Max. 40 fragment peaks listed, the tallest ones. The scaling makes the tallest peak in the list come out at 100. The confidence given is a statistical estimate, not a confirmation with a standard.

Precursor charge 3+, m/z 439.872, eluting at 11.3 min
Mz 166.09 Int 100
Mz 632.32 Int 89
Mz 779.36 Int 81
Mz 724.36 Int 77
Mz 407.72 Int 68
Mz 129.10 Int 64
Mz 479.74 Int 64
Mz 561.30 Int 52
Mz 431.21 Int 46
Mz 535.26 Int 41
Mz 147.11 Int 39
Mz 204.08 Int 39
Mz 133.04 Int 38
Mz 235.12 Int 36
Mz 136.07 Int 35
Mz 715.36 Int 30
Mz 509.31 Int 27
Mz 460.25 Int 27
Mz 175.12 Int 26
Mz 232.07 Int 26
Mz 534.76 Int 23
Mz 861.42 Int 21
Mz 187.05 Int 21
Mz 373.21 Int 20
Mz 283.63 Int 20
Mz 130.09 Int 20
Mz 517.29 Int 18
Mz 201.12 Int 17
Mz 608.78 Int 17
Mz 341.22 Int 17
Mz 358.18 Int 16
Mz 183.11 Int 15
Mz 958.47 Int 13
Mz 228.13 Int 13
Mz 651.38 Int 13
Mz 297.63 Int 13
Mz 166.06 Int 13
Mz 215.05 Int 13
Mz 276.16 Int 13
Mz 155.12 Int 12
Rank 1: C(+57.02)AQPHYTSPTR, high
PTMs: carbamidomethylation on C1 | Elemental formula: C55H84N18O18S | Monoisotopic mass: 1316.5932 Da | Backbone bonds with an ion: 8 of 10 | From protein: Spindle-defective protein 5 (spd-5, P91349) | Location: 1053-1063 | Organism: Caenorhabditis elegans | Precursor neutral mass: 1316.594 Da
Assignments:
Mz 166.09 Int 100 (unassigned)
Mz 632.32 Int 89 (unassigned)
Mz 779.36 Int 81 (unassigned)
Mz 724.36 Int 77 (y6)
Mz 407.72 Int 68 (unassigned)
Mz 129.10 Int 64 (unassigned)
Mz 479.74 Int 64 (y8 2+)
Mz 561.30 Int 52 (y5)
Mz 431.21 Int 46 (y7 2+)
Mz 535.26 Int 41 (y9-NH3 2+)
Mz 147.11 Int 39 (unassigned)
Mz 204.08 Int 39 (a2)
Mz 133.04 Int 38 (a1)
Mz 235.12 Int 36 (int. PH)
Mz 136.07 Int 35 (Imm-Y)
Mz 715.36 Int 30 (unassigned)
Mz 509.31 Int 27 (unassigned)
Mz 460.25 Int 27 (y4)
Mz 175.12 Int 26 (y1)
Mz 232.07 Int 26 (b2)
Mz 534.76 Int 23 (y9-H2O 2+)
Mz 861.42 Int 21 (y7)
Mz 187.05 Int 21 (unassigned)
Mz 373.21 Int 20 (y3)
Mz 283.63 Int 20 (unassigned)
Mz 130.09 Int 20 (unassigned)
Mz 517.29 Int 18 (unassigned)
Mz 201.12 Int 17 (unassigned)
Mz 608.78 Int 17 (unassigned)
Mz 341.22 Int 17 (unassigned)
Mz 358.18 Int 16 (unassigned)
Mz 183.11 Int 15 (unassigned)
Mz 958.47 Int 13 (y8)
Mz 228.13 Int 13 (unassigned)
Mz 651.38 Int 13 (unassigned)
Mz 297.63 Int 13 (b5 2+)
Mz 166.06 Int 13 (unassigned)
Mz 215.05 Int 13 (unassigned)
Mz 276.16 Int 13 (unassigned)
Mz 155.12 Int 12 (unassigned)

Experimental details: Organism of origin: Caenorhabditis elegans. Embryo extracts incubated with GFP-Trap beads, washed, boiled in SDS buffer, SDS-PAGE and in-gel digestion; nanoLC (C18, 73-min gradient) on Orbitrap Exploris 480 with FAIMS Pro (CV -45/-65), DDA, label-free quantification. Conditions of this sample: material: embryos; treatment: heat stress (26 °C); extract: GFP-Trap immunoprecipitation. Protease used: trypsin. MS instrument: Orbitrap Exploris 480 | fragmentation: HCD.